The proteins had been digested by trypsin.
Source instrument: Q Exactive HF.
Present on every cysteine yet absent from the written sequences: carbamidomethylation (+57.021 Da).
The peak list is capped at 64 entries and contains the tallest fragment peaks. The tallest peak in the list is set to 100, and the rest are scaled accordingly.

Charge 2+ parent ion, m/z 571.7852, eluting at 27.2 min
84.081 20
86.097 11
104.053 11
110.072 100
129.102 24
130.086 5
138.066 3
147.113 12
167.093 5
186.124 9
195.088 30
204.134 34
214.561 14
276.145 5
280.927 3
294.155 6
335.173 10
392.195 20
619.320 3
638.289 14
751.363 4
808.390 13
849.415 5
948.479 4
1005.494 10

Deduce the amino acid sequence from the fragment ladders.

Taking the precursor at m/z 571.7852 with its charge of 2+, we get a neutral mass of 1141.556 Da.

y series, read from the C-terminus, beginning at water plus a proton (19.018):
y1 147.113: +128.095 = K
y2 204.134: +57.021 = G
y3 335.173: +131.039 = M
y4 392.195: +57.022 = G
y6 619.320: +227.125 = a gap that may be A + R, or L/I + N, or Q + V (this step gives no order)
y8 849.415: +230.095 = a gap that may be E + T, or M + V (this step gives no order)
y9 948.479: +99.064 = V
y10 1005.494: +57.015 = G
Taking the last y ion from MH+ leaves 137.07 = H

b ladder, starting at 1.007 for a proton, read from the N-terminus:
b2 195.088: +194.081 = a gap that may be G + H (this step gives no order)
b3 294.155: +99.067 = V
b? 638.289: +344.134 = a stretch of undetermined residues
b? 751.363: +113.074 = L/I
b? 808.390: +57.027 = G
Mass difference, last b ion to MH+ minus H2O: 316.16 = a stretch of undetermined residues

The complement of y 619.320 lies 114.04 from b 638.289: N

Partial sequence: HGV<gap 230.095>NLGMGK. Any L could be I.

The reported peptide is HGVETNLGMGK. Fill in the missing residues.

Gap 230.095 -> ET (230.090)
The whole peptide comes to 1141.555 Da, against 1141.556 measured.

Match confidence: 99%
Matched peaks: 84.081 is immonium K-NH3, 86.097 is immonium L/I, 104.053 is immonium M, 110.072 is immonium H, 129.102 is y1-H2O, 130.086 is y1-NH3, 147.113 is y1, 167.093 is a2, 186.124 is y2-H2O, 195.088 is b2, 204.134 is y2, 276.145 is b3-H2O, 294.155 is b3, 335.173 is y3, 392.195 is y4, 619.320 is y6, 638.289 is b6, 751.363 is b7, 808.390 is b8, 849.415 is y8, 948.479 is y9, 1005.494 is y10